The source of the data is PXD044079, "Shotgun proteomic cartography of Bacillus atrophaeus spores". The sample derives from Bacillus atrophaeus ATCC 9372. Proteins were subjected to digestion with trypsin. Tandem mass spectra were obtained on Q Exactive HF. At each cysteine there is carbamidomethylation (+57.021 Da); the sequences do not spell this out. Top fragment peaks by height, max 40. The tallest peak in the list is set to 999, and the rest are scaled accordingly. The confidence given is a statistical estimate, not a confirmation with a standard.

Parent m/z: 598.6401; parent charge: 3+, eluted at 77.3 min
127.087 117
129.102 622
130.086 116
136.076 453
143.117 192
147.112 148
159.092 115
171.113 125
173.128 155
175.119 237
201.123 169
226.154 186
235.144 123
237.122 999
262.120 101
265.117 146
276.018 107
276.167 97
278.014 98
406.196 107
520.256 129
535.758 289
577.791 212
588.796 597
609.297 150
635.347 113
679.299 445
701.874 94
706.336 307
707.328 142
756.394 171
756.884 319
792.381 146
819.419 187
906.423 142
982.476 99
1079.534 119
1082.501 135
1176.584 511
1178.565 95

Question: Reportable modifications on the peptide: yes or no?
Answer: No reportable modification.

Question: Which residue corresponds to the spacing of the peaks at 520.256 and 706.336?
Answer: The gap amounts to 186.080; the matching residue is tryptophan (W) at residue mass 186.079.

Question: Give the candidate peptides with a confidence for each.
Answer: TYQPKPPYIWNCVK [99%]

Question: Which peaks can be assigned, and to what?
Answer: 237.122: a2, 129.102: y1-18, 588.796: y9^2, 1176.584: y9, 136.076: imm(Y), 756.884: y12-17^2, 706.336: y5, 819.419: y6, 226.154: PK internal, 147.112: y1, 265.117: b2, 520.256: y4, 1079.534: y8, 130.086: y1-17, 159.092: imm(W), 982.476: y7

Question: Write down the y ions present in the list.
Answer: y1, y4, y5, y6, y7, y8 and y9.

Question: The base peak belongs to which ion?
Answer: m/z 237.122 is a2: the first 2 residues (TY), charge 1+, minus CO.